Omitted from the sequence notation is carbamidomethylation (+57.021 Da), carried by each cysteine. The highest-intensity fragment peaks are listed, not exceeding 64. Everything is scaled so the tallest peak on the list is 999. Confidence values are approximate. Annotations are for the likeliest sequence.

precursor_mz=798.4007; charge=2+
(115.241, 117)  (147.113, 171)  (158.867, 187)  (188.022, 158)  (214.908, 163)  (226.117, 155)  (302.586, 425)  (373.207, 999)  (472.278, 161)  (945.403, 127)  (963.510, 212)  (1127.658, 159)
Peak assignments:
ion	m/z
y1	147.113
b3-H2O	226.117
y3	373.207
y4	472.278
y8	963.510
ID: VSGSSNTLNYTVPEK
Confidence: 0.90
Mods: none | Elemental formula: C68H110N18O26 | Calculated mass: 1594.7839 Da | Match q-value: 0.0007 | From protein: CENP-V/GFA domain-containing protein (ASPBRDRAFT_121319, A0A1L9UNQ5) | Residues: 35-49 | Species: Aspergillus brasiliensis | Precursor neutral mass: 1594.787 Da | Residues whose order the peaks leave open: V1-T7, L8-T11, P13-E14

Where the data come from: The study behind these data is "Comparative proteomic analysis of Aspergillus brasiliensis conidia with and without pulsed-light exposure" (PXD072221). Organism of origin: Aspergillus brasiliensis CBS 101740. Experimental condition: strain: CBS 101740; material: conidia; treatment: untreated control; dose: 0 J/cm2. Digest: trypsin. Instrument | Q Exactive HF.